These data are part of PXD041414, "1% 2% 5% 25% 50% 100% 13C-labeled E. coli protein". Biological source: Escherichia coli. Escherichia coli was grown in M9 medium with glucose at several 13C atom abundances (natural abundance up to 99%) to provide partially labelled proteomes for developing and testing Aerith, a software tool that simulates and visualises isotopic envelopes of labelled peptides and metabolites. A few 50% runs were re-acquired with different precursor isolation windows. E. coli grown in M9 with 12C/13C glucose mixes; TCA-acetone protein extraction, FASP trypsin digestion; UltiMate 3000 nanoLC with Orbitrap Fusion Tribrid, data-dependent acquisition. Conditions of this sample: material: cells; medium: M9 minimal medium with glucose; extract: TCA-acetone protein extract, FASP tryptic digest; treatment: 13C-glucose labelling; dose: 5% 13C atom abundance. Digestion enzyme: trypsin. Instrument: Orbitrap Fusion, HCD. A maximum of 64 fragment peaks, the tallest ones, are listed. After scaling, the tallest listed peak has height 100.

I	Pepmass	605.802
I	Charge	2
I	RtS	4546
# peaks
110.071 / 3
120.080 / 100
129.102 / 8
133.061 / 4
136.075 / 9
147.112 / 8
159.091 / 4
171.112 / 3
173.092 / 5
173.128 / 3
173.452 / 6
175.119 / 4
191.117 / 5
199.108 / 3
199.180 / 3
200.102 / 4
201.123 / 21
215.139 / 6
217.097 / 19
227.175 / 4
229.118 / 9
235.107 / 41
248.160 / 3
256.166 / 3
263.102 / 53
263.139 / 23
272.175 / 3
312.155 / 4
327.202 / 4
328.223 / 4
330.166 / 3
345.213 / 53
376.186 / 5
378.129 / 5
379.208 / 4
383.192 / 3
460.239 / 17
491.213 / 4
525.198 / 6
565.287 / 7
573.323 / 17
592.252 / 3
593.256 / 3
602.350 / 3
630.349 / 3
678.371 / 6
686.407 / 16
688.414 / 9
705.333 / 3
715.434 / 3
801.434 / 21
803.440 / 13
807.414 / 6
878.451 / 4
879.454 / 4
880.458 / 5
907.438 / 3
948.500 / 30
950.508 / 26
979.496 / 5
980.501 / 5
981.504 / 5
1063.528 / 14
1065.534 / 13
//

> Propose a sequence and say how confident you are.
FDFDLLDPTK (0.99)

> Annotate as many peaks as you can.
147.112 is y1, 248.160 is y2, 345.213 is y3, 460.239 is y4, 573.323 is y5, 686.407 is y6, 801.434 is y7, 948.500 is y8, 1063.528 is y9, 263.102 is b2, 525.198 is b4, 129.102 is y1-H2O, 327.202 is y3-H2O, 235.107 is a2, 171.112 is int PT-CO, 199.108 is int PT, 199.180 is int LL-CO, 201.123 is int DL-CO, 227.175 is int LL, 229.118 is int DL, 376.186 is int FDL, 378.129 is int DFD, 491.213 is int DFDL, 120.080 is immonium F

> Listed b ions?
b2 and b4.